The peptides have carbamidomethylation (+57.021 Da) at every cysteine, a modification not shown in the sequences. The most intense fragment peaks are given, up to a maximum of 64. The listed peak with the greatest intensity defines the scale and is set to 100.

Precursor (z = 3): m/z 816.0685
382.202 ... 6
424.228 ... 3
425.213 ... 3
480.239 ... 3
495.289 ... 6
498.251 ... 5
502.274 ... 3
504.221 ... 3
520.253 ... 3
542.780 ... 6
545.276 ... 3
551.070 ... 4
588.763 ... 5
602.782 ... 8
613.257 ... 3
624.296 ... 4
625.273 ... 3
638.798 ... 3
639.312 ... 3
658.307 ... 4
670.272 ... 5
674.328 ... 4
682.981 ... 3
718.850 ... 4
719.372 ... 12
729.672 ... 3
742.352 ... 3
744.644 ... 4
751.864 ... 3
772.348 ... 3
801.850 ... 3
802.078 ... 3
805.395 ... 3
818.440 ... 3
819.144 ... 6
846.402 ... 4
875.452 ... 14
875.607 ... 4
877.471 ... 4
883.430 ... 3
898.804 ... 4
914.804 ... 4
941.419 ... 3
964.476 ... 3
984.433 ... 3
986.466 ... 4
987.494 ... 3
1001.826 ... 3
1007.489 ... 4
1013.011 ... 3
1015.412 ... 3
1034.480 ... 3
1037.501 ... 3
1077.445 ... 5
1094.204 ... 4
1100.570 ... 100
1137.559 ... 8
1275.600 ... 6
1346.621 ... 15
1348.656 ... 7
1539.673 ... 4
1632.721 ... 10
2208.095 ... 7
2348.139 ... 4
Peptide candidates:
1. VAVYSPHTAYDAAPQGVN[Deamidated]SWLAK, medium, 65%
2. other, very low, 35%
Marked peaks:
1100.570	y10
1346.621	b13
875.452	y8
719.372	y6
602.782	b11++
1275.600	b12
1007.489	y19++
818.440	y7
751.864	y14-H2O++
502.274	b5-H2O
545.276	b10++

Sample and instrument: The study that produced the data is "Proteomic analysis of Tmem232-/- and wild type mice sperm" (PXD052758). Sampled organism(s): Mus musculus. Conditions of this sample: material: sperm from caudal epididymis; time: 8 weeks old; multiplexed genotypes: Tmem232 knockout and wild type. Peptides were generated by digestion with trypsin. Measured on timsTOF Pro. Note that fragments of known charge are reported as if singly charged.